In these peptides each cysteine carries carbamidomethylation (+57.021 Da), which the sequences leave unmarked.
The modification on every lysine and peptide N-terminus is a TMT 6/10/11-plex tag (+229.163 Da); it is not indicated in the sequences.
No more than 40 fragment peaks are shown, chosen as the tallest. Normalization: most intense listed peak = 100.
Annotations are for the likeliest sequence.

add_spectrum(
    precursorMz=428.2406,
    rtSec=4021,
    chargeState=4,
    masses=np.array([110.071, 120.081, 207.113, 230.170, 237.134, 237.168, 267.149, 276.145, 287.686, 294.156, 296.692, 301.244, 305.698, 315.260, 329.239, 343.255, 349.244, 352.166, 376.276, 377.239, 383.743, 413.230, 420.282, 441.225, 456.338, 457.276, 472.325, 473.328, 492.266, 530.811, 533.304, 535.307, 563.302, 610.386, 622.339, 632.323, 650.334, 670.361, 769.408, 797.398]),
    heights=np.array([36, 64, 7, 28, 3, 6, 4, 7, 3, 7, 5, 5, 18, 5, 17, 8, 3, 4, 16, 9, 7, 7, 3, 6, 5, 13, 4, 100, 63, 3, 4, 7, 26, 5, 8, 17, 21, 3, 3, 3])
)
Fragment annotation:
y1	376.276
y2	473.328
y2++	237.168
y3	610.386
y3++	305.698
y5++	383.743
y6++	457.276
y7++	530.811
b1	377.239
b2	492.266
b3	563.302
b4	650.334
b5	797.398
b4-H2O	632.323
a1	349.244
a3	535.307
a4	622.339
a5	769.408
internal VH	237.134
internal GVH	294.156
internal FFG	352.166
internal FGVH	441.225
imm. H	110.071
imm. F	120.081
intact tag	230.170
Call: FDASFFGVHPK
Estimated confidence: 99%
Mods: only the fixed ones
Mass error: -0.6 ppm
Share of listed intensity explained: 84%
Backbone bonds with an ion: 9 of 10
Organism: Homo sapiens
Order not shown by the fragments: G7-V8

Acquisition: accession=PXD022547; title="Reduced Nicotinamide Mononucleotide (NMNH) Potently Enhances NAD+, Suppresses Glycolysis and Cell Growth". In terms of species, the sample is from Homo sapiens. Sample conditions: material: cultured cells. Digestion of the proteins employed trypsin. Tandem mass spectra were obtained on Orbitrap Fusion Lumos by means of HCD fragmentation.